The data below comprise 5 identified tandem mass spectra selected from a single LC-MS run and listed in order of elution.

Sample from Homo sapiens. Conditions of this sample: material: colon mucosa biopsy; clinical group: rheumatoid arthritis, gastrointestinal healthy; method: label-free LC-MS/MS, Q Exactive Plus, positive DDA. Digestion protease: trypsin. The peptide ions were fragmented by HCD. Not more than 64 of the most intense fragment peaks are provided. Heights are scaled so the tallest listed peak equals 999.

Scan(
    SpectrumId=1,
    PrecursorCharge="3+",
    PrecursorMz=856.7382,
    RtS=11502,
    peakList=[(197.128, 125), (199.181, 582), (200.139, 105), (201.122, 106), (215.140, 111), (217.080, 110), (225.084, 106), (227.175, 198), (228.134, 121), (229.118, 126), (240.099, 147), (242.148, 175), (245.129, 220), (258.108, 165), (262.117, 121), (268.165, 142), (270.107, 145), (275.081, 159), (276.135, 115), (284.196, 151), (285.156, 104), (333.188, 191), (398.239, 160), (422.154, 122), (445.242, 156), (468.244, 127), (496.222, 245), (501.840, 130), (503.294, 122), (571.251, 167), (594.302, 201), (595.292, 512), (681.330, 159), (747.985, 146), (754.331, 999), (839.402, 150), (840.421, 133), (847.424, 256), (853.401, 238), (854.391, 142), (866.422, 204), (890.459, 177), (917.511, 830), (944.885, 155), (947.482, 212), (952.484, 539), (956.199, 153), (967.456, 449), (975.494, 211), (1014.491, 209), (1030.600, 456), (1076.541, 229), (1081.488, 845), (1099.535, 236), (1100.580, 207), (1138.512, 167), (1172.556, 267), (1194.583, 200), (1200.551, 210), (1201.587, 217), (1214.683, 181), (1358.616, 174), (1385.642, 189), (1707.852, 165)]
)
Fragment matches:
333.188 → y3
594.302 → y5
754.331 → y6
853.401 → y7
1081.488 → y9
1194.583 → y10
595.292 → b5
245.129 → y2-NH3
468.244 → b8-NH3++
Top hit: KFSTMPFLFC(cam)NINNVC(cam)NFASR selected as M+1
Match probability: 0.90
Alternative assignments: none

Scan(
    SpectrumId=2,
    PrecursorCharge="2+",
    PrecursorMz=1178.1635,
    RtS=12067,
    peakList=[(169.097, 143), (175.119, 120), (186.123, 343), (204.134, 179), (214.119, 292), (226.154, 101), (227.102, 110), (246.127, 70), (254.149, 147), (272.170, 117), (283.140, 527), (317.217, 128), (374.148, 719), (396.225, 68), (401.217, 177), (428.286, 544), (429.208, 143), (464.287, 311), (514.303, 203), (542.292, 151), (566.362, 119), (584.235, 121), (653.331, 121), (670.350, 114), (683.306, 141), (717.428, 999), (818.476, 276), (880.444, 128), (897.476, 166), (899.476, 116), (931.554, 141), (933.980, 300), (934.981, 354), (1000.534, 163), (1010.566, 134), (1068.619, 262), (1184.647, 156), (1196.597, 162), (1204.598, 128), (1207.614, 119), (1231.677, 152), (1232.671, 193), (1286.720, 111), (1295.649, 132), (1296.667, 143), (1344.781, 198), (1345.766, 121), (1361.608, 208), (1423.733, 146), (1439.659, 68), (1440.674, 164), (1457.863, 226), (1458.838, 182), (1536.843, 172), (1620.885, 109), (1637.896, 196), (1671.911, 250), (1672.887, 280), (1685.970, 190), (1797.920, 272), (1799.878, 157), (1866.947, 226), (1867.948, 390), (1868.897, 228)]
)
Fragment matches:
204.134 → y2
317.217 → y3
464.287 → y4
717.428 → y7
818.476 → y8
931.554 → y9
1068.619 → y10
1231.677 → y11
1344.781 → y12
1457.863 → y13
429.208 → b4
542.292 → b5
670.350 → b6
897.476 → b8
1010.566 → b9
1286.720 → b11
1536.843 → b13
1637.896 → b14
186.123 → y2-H2O
227.102 → b2-NH3
653.331 → b6-NH3
880.444 → b8-NH3
1620.885 → b14-NH3
401.217 → a4
254.149 → int(PGV)
514.303 → int(PGVFI)
1232.671 → y11 isotope
Top hit: DKNALQNIILYHLTPGVFIGK selected as M+1
Match probability: 0.90
Alternative assignments: none

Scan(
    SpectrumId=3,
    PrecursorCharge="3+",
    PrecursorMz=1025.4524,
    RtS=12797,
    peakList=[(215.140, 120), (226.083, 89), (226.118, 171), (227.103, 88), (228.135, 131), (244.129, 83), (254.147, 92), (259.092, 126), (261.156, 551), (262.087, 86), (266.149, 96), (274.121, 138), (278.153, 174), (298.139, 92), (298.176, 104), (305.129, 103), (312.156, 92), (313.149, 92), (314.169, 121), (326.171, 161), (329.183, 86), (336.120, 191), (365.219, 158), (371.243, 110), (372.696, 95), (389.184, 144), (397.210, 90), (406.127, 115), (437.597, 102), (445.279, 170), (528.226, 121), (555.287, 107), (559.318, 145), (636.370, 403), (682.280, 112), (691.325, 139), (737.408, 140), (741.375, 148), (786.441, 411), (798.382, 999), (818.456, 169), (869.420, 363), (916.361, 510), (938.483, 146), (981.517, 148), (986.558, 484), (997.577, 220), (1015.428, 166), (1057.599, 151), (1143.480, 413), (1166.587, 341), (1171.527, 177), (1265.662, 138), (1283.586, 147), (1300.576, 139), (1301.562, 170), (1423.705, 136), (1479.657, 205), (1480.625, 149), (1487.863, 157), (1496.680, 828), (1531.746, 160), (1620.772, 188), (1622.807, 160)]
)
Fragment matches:
278.153 → y2
798.382 → y6
869.420 → y7
1171.527 → y10
1300.576 → y11
1496.680 → y13
528.226 → b5
916.361 → b9
1015.428 → b10
1143.480 → b11
389.184 → y3-H2O
691.325 → y12-H2O++
1479.657 → y13-NH3
266.149 → b3-H2O
312.156 → int(PVD)
326.171 → int(PVE)
336.120 → int(YGD)
Top hit: SPVDESGDEVQYGDVPVENGMAPFFEMK selected as M+1
Match probability: 0.90
Alternative assignments: none

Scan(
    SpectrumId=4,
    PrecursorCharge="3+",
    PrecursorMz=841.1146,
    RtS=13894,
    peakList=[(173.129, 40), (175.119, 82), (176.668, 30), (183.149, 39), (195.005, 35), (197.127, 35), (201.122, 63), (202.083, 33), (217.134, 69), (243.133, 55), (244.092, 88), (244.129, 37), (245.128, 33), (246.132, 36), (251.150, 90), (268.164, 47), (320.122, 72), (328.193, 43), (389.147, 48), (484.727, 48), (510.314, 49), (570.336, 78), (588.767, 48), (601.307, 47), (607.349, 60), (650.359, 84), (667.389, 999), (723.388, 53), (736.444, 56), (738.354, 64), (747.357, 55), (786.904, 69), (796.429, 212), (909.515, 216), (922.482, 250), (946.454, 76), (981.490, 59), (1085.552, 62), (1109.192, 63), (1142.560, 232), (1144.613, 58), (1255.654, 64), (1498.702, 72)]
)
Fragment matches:
175.119 → y1
570.336 → y6
667.389 → y7
796.429 → y8
909.515 → y9
251.150 → b2
738.354 → b7
922.482 → b9
1085.552 → b10
1142.560 → b11
1255.654 → b12
650.359 → y7-NH3
217.134 → int(PF-CO)
243.133 → int(LE)
244.092 → int(DQ)
245.128 → int(PF)
268.164 → int(PGL)
Top hit: HLPFEGGLAYGIDQLLEPPGLGAR selected as M+1
Match probability: 0.90
Alternative assignments: none

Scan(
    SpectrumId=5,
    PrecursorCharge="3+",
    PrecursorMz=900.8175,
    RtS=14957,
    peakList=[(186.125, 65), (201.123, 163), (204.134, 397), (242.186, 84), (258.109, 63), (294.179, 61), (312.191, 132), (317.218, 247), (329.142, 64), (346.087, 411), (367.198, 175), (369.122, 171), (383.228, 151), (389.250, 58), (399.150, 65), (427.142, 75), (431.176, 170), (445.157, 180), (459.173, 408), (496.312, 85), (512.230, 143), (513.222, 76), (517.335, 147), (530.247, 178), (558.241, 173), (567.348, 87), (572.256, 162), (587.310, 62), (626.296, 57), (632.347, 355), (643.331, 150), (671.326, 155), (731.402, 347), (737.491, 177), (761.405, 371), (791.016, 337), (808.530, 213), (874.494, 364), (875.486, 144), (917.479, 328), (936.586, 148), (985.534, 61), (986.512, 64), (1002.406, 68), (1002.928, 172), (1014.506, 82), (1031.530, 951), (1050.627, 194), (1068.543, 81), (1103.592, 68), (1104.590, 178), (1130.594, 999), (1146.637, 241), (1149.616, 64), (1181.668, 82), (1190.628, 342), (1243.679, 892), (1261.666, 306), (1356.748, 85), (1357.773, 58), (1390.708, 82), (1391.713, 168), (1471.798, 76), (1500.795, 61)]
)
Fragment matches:
204.134 → y2
317.218 → y3
517.335 → y5
761.405 → y7
874.494 → y8
1103.592 → y10
1190.628 → y11
1261.666 → y12
1390.708 → y13
242.186 → b2
737.491 → b7
808.530 → b8
936.586 → b9
1050.627 → b10
1181.668 → b11
186.125 → y2-H2O
294.179 → int(PLT-H2O)
312.191 → int(PLT)
383.228 → int(PLTA)
496.312 → int(PLTAL)
567.348 → int(PLTALA)
1104.590 → y10 isotope
1391.713 → y13 isotope
Top hit: KLPLTALAQNMQEASTQLEDSLLGK selected as M+1
Match probability: 0.90
Alternative assignments: none